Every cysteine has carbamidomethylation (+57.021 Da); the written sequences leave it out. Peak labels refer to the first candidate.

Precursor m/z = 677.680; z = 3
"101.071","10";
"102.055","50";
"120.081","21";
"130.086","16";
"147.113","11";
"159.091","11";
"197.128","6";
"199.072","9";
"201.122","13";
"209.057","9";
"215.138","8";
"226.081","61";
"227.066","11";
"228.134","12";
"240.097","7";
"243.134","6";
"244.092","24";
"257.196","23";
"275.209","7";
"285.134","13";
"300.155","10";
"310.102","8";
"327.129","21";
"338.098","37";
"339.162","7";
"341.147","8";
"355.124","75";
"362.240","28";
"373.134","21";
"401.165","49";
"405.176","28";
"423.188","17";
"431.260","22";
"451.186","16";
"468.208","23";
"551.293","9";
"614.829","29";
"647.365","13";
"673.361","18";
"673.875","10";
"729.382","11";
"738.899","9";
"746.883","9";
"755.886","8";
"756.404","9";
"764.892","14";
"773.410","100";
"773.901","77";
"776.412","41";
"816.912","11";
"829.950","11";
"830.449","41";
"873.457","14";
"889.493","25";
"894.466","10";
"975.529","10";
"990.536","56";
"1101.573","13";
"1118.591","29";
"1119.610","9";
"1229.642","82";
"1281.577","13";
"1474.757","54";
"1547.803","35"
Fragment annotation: y1 at 147.113, y2 at 275.209, y3 at 362.240, y6 at 647.365, y7 at 776.412, y8 at 889.493, y9 at 990.536, y10 at 1118.591, y12(2+) at 673.361, y13 at 1474.757, y14(2+) at 773.410, y15(2+) at 829.950, y16(2+) at 894.466, b2 at 244.092, b3 at 373.134, y1-17 at 130.086, y2-18 at 257.196, y10-17 at 1101.573, y10-17(2+) at 551.293, y11-17 at 1229.642, y11-18(2+) at 614.829, y13-17(2+) at 729.382, y14-17(2+) at 764.892, b2-18 at 226.081, b2-17 at 227.066, b3-18 at 355.124, b4-18 at 468.208, a1 at 102.055, internal TL-18 at 197.128, internal TL at 215.138, internal VQ at 228.134, internal EL at 243.134, internal AEV at 300.155, immonium Q at 101.071
Best candidate: ENELAEVQQTLEDAVSKK [0.99]
Mods: none
Backbone bonds with an ion: 13 of 17
Source protein: Male fertility factor kl3 (kl-3, A8Y5B7)
Species: Drosophila melanogaster
Measured neutral mass: 2030.018 Da
Order taken from the database: E1-N2, V7-Q8, D13-V15

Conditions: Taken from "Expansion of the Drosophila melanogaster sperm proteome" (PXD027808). Organism: Drosophila melanogaster. Conditions of this sample: strain: w1118; material: sperm from seminal vesicles; time: 7 days old; medium: cornmeal medium. Digestion was done with trypsin. Instrument: Q Exactive.